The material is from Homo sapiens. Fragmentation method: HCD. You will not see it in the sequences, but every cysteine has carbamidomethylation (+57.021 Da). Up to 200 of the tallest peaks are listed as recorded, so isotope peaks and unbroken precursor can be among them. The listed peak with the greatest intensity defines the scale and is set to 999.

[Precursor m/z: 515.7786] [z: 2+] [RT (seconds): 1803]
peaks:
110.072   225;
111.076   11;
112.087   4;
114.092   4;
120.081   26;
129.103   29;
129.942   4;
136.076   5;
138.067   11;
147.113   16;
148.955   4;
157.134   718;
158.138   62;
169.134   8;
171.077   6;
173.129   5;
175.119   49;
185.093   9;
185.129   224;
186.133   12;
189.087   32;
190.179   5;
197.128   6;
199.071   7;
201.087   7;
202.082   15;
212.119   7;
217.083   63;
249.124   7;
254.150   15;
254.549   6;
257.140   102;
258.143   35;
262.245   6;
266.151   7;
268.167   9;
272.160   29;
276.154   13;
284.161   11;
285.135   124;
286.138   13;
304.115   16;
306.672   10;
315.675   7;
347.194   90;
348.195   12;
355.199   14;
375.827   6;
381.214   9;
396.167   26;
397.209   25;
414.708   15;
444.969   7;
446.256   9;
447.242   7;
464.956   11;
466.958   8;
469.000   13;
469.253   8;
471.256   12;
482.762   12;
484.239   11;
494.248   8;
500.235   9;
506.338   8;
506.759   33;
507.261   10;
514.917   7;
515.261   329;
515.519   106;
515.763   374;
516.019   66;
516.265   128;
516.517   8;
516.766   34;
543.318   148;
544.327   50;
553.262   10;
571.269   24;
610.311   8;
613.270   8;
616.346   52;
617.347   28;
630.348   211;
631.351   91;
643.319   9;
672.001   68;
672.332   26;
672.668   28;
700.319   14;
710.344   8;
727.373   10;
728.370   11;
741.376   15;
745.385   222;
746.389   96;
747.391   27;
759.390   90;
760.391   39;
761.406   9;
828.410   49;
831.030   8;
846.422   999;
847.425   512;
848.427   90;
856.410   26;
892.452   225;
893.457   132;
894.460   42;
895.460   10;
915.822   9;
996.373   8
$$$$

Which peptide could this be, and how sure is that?
1. AISESPVAEK [99%]

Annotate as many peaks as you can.
147.113 (y1) | 276.154 (y2) | 347.194 (y3) | 543.318 (y5) | 630.348 (y6) | 315.675 (y6²⁺) | 759.390 (y7) | 846.422 (y8) | 185.129 (b2) | 272.160 (b3) | 129.103 (y1-H2O) | 306.672 (y6-H2O²⁺) | 741.376 (y7-H2O) | 828.410 (y8-H2O) | 414.708 (y8-H2O²⁺) | 471.256 (y9-H2O²⁺) | 254.150 (b3-H2O) | 157.134 (a2) | 169.134 (internal-PV-CO) | 185.093 (internal-SP) | 189.087 (internal-SE-CO) | 197.128 (internal-PV) | 199.071 (internal-SE-H2O) | 201.087 (internal-AE) | 217.083 (internal-SE) | 266.151 (internal-SPV-H2O) | 268.167 (internal-PVA) | 284.161 (internal-SPV) | 304.115 (internal-SES) | 355.199 (internal-SPVA) | 397.209 (internal-PVAE) | 158.138 (a2 isotope) | 186.133 (b2 isotope) | 348.195 (y3 isotope) | 631.351 (y6 isotope) | 760.391 (y7 isotope) | 847.425 (y8 isotope) | 848.427 (y8 2nd isotope)

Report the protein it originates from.
Prostaglandin F2-alpha receptor (PTGFR, P43088), residues 346 to 355.